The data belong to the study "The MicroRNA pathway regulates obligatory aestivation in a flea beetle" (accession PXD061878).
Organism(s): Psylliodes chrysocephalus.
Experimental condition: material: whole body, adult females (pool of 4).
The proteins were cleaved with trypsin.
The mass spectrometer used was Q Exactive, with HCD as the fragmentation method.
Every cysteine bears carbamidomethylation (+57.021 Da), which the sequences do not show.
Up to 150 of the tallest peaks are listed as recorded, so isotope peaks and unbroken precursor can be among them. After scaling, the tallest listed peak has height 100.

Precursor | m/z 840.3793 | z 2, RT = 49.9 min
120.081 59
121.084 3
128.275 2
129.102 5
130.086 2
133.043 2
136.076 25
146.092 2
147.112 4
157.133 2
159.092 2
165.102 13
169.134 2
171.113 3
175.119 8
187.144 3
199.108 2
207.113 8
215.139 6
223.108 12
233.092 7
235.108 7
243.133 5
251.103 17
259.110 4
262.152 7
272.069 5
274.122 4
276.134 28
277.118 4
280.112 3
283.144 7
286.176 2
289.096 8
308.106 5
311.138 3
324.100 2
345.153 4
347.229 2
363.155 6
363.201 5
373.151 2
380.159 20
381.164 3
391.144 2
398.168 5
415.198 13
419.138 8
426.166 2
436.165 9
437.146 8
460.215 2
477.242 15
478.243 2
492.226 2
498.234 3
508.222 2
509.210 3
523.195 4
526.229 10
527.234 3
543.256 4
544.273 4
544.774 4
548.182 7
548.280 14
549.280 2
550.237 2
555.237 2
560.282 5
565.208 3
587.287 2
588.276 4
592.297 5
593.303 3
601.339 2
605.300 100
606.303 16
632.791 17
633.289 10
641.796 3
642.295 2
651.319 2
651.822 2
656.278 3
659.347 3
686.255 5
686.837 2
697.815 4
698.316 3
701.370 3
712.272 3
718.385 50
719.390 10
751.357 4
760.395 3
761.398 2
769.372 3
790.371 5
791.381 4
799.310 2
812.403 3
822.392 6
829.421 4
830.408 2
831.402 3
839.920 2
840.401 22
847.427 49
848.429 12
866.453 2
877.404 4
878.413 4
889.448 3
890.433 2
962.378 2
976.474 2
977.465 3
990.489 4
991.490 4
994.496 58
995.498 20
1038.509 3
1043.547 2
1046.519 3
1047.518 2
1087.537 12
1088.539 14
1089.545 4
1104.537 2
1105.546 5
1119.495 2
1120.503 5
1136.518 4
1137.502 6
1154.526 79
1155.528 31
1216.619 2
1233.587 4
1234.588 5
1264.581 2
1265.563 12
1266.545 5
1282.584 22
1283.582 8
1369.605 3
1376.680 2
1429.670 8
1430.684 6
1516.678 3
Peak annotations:
imm. F: 120.081
imm. F M+1: 121.084
imm. C(cam): 133.043
imm. Y: 136.076
internal-IG: 171.113
y1: 175.119
internal-SF-CO: 207.113
internal-EI-CO: 215.139
a2: 223.108
b2-H2O: 233.092
internal-SF: 235.108
internal-EI: 243.133
b2: 251.103
internal-FE-H2O: 259.110
y2: 262.152
internal-FQ: 276.134
internal-FE: 277.118
internal-CF-CO: 280.112
internal-QC: 289.096
internal-CF: 308.106
y3: 363.201
b3-H2O: 380.159
b3-H2O M+1: 381.164
b3: 398.168
internal-CFE-H2O: 419.138
internal-FQC: 436.165
internal-CFE: 437.146
y4-NH3: 460.215
y4: 477.242
y4 M+1: 478.243
a4: 498.234
b4-H2O: 508.222
internal-SFQC: 523.195
b4: 526.229
b4 M+1: 527.234
y5: 548.280
y5 M+1: 549.280
internal-CFEI: 550.237
internal-QCFE: 565.208
y6-H2O: 587.287
y6-NH3: 588.276
y6: 605.300
y6 M+1: 606.303
y11-H2O 2+: 632.791
y11-H2O 2+ M+1: 633.289
y11 2+: 641.796
y11 2+ M+1: 642.295
b5: 686.255
y7: 718.385
y7 M+1: 719.390
y8-H2O: 829.421
y8-NH3: 830.408
y8: 847.427
y8 M+1: 848.429
b7: 962.378
y9-NH3: 977.465
y9: 994.496
y9 M+1: 995.498
y10-H2O: 1136.518
y10-NH3: 1137.502
y10: 1154.526
y10 M+1: 1155.528
y11-H2O: 1264.581
y11-NH3: 1265.563
y11: 1282.584
y11 M+1: 1283.582
y13: 1516.678
Matches:
1. YSFQCFEIGANTSR, 99%
PTMs: only the fixed ones | Elemental formula: C73H106N20O24S | Calculated mass: 1678.7410 Da | Precursor mass error: +1.8 ppm | Taxon: Psylliodes chrysocephalus